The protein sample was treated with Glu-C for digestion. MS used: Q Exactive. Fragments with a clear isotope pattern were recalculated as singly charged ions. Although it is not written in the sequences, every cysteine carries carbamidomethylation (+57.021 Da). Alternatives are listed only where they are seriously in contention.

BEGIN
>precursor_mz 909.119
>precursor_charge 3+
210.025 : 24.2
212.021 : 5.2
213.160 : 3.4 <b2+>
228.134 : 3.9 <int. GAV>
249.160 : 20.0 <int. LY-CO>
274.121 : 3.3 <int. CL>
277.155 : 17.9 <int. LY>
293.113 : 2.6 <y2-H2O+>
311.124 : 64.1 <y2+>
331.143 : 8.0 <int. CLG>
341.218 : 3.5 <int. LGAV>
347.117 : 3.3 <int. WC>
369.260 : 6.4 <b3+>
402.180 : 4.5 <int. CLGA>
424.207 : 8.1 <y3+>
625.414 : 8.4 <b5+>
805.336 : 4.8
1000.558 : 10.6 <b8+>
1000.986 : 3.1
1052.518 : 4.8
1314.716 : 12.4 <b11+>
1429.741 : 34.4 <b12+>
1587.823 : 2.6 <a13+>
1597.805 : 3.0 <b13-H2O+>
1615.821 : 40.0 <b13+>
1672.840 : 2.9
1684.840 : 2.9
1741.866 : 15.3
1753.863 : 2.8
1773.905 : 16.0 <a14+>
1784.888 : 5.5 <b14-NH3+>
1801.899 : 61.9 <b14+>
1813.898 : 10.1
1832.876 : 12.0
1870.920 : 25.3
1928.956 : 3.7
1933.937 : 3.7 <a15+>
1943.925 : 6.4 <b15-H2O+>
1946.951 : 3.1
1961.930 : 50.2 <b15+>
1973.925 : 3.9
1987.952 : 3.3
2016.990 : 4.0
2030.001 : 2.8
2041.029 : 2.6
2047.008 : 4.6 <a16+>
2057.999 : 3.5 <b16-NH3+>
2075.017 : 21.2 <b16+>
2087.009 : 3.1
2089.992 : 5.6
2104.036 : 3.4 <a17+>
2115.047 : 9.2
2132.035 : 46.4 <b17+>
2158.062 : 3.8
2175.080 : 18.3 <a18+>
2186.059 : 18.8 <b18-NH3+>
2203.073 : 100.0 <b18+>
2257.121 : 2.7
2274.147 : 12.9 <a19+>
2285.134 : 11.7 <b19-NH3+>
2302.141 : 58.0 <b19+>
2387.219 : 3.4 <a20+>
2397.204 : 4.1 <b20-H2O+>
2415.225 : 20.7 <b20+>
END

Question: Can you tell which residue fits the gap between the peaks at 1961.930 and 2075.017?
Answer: Observed 113.087, residue mass 113.084, matched to leucine or isoleucine (L/I).

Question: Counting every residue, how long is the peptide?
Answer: The peptide is 22 residues long.

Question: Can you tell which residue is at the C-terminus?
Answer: Residue: glutamate (E).

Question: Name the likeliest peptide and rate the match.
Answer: VIRKQPYDNTVDWWCLGAVLYE, very strong, 99%

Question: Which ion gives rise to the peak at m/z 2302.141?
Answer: That's b19+ at m/z 2302.141, in other words the first 19 residues (VIRKQPYDNTVDWWCLGAV), charge 1+.

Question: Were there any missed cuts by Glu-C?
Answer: There are none.

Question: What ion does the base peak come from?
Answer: The ion b18+ gives the peak at m/z 2203.073; it corresponds to the first 18 residues (VIRKQPYDNTVDWWCLGA), charge 1+.

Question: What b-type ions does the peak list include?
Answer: b2, b3, b5, b8, b11, b12, b13, b14, b15, b16, b17, b18, b19 and b20.